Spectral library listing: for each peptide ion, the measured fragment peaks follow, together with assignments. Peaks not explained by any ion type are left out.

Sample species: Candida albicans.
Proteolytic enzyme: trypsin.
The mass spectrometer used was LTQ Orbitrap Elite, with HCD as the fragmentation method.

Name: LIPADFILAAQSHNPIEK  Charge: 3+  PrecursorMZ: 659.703
101.072 : 235 immonium Q
102.056 : 179 immonium E
110.072 : 400 immonium H
120.082 : 999 immonium F
129.103 : 635 y1-H2O
130.087 : 296 y1-NH3
147.114 : 512 y1
199.182 : 838 a2
227.177 : 273 b2
258.147 : 189 y2-H2O
276.160 : 142 y2
284.126 : 760 int. PAD
334.141 : 124 int. ADF
340.189 : 218 int. PIE
431.196 : 379 int. PADF
486.298 : 216 y4
544.280 : 196 int. PADFI
584.313 : 163 y16+++
600.344 : 106 y5
604.331 : 137 y11++
657.367 : 106 b6
791.922 : 105 y14++
792.419 : 115 y14++ isotope
824.431 : 127 y7
1023.525 : 179 y9
1094.582 : 326 y10
1207.654 : 194 y11
ID confidence: 99%

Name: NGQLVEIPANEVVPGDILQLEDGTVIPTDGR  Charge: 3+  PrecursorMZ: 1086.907
101.072 : 58 immonium Q
175.120 : 32 y1
186.088 : 28 int. GQ
232.142 : 365 y2
242.152 : 46 int. QL
270.110 : 184 int. PGD
283.105 : 46 b3-NH3
283.141 : 52 int. PAN
300.132 : 191 b3
342.204 : 27 int. LVE
343.164 : 31 int. NEV
347.169 : 26 y3
383.195 : 114 int. PGDI
396.189 : 48 b4-NH3
412.186 : 133 int. PANE
413.220 : 124 b4
495.262 : 53 b5-NH3
496.282 : 76 int. PGDIL
511.255 : 152 int. PANEV
512.284 : 65 b5
528.243 : 57 y5-NH3
545.271 : 999 y5
610.324 : 163 int. PANEVV
623.323 : 26 b6-H2O
641.329 : 152 b6
658.356 : 336 y6
736.406 : 29 b7-H2O
754.413 : 172 b7
757.424 : 92 y7
858.471 : 47 y8
915.495 : 179 y9
948.494 : 41 y18++
948.998 : 53 y18++ isotope
1030.521 : 116 y10
1159.566 : 151 y11
1264.661 : 29 b12
1272.654 : 95 y12
1363.731 : 69 b13
1400.712 : 56 y13
1513.795 : 42 y14
1895.985 : 93 y18
ID confidence: 99%

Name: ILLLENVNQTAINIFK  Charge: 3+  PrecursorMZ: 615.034
101.072 : 142 immonium Q
102.056 : 104 immonium E
120.082 : 849 immonium F
129.103 : 336 y1-H2O
130.087 : 201 y1-NH3
147.114 : 355 y1
199.182 : 999 a2
227.177 : 952 b2
294.183 : 351 y2
299.173 : 176 int. AIN
340.261 : 230 b3
341.221 : 73 int. INI
356.220 : 72 int. LLE
357.179 : 151 int. LEN
407.269 : 96 y3
521.313 : 210 y4
634.396 : 159 y5
705.437 : 241 y6
806.482 : 221 y7
1048.584 : 100 y9
ID confidence: 99%

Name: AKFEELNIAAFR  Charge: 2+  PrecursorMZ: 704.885
102.056 : 122 immonium E
120.082 : 661 immonium F
175.120 : 394 y1
183.114 : 302 b2-NH3
200.141 : 684 b2
305.165 : 69 y2-NH3
322.189 : 91 y2
329.200 : 126 b3-H2O
347.209 : 251 b3
393.226 : 128 y3
406.163 : 136 int. FEE
464.265 : 246 y4
577.352 : 129 y5
669.371 : 137 y11++
691.393 : 371 y6
804.477 : 408 y7
933.522 : 433 y8
1062.565 : 582 y9
1209.634 : 999 y10
ID confidence: 99%

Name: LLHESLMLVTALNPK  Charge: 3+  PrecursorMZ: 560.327
104.054 : 395 immonium M
110.072 : 363 immonium H
129.103 : 182 y1-H2O
130.087 : 90 y1-NH3
145.098 : 114 int. TA-CO
147.114 : 277 y1
173.093 : 206 int. TA
173.130 : 111 int. SL-CO
183.114 : 143 int. SL-H2O
185.166 : 144 int. LV-CO
200.141 : 245 int. LN-CO
201.125 : 179 int. SL
213.161 : 65 int. LV
226.156 : 146 y2-H2O
228.136 : 210 int. LN
244.167 : 999 y2
251.152 : 70 int. LH
267.111 : 130 int. HE
286.178 : 79 int. TAL
313.189 : 87 y6-H2O++
341.184 : 181 y3-NH3
358.211 : 261 y3
364.236 : 155 b3
400.222 : 105 int. TALN
467.229 : 84 int. LHES
471.297 : 264 y4
493.280 : 131 b4
542.334 : 353 y5
562.300 : 137 b5-H2O
580.314 : 215 b5
643.382 : 877 y6
665.403 : 82 a6
675.386 : 320 b6-H2O
693.398 : 437 b6
742.451 : 315 y7
796.443 : 61 a7
806.435 : 65 b7-H2O
824.440 : 487 b7
855.537 : 69 y8
937.527 : 202 b8
ID confidence: 99%